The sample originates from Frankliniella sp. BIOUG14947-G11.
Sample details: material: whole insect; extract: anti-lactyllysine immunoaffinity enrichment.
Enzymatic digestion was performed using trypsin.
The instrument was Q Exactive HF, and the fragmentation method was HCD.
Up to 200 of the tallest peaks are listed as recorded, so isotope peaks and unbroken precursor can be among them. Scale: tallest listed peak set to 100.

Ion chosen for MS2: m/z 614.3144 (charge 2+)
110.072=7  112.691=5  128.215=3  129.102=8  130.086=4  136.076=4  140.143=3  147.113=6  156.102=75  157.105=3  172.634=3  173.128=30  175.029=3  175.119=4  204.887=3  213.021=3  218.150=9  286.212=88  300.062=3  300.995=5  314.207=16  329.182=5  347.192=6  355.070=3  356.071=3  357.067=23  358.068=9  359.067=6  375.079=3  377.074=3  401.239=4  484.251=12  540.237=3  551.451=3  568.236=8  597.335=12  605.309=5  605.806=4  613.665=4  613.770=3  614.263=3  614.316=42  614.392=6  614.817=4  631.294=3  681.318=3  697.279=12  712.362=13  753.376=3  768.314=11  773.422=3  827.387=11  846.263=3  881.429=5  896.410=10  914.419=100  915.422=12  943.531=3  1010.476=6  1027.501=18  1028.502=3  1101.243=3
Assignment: K[Lactyl]LSDDLHEAK (0.90)
Precursor mass error: -0.0 ppm; Intensity explained: 65%; Bonds covered: 9 of 9; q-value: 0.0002; Neutral mass: 1226.614 Da; Residues whose order the peaks leave open: none
Labelled peaks:
914.419,y8
286.212,a2
614.316,parent++
173.128,a1
1027.501,y9
314.207,b2
712.362,y6
915.422,y8 13C
597.335,y5
484.251,y4
827.387,y7
896.410,y8-H2O
218.150,y2
129.102,y1-H2O
110.072,imm. H
1010.476,b8
347.192,y3
147.113,y1
605.309,parent-H2O++
881.429,b7
329.182,y3-H2O
130.086,y1-NH3
614.817,parent++ 13C
401.239,b3
605.806,parent-H2O++ 13C
1028.502,y9 13C
631.294,b5